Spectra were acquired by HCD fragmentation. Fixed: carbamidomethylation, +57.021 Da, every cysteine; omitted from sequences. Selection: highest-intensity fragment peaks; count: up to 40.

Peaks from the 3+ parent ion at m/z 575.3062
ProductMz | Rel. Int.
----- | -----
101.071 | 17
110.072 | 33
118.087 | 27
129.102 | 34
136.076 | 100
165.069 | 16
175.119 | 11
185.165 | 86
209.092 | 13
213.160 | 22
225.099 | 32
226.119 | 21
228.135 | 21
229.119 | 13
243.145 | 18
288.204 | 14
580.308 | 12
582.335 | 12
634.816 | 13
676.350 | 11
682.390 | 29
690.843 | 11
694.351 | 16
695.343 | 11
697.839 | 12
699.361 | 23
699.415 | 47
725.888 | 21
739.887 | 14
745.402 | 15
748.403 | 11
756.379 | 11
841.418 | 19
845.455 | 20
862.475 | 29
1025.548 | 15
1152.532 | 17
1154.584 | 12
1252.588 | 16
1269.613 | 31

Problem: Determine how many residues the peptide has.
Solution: Its length is 14 residues.

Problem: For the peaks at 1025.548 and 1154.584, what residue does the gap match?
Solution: The match is glutamate (E): gap 129.036, residue mass 129.043.

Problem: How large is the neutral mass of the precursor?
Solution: The neutral mass is 1722.897 Da, from (m/z − 1.00728) × 3.

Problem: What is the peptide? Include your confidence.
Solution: VINKDEYYSRPLQV, almost certain, 99%

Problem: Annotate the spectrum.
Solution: imm. Q at 101.071, y(1) at 118.087, imm. Y at 136.076, a(2) at 185.165, b(2) at 213.160, y(2)-H2O at 228.135, y(2)-NH3 at 229.119, internal-NK at 243.145, b(10) 2+ at 634.816, y(6)-NH3 at 682.390, y(11)-NH3 2+ at 690.843, b(6) at 699.361, y(6) at 699.415, b(12) 2+ at 739.887, y(12) 2+ at 756.379, y(7)-NH3 at 845.455, y(7) at 862.475, y(8) at 1025.548, y(9) at 1154.584, y(10)-NH3 at 1252.588, y(10) at 1269.613

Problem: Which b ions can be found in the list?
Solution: b2, b6, b10 and b12.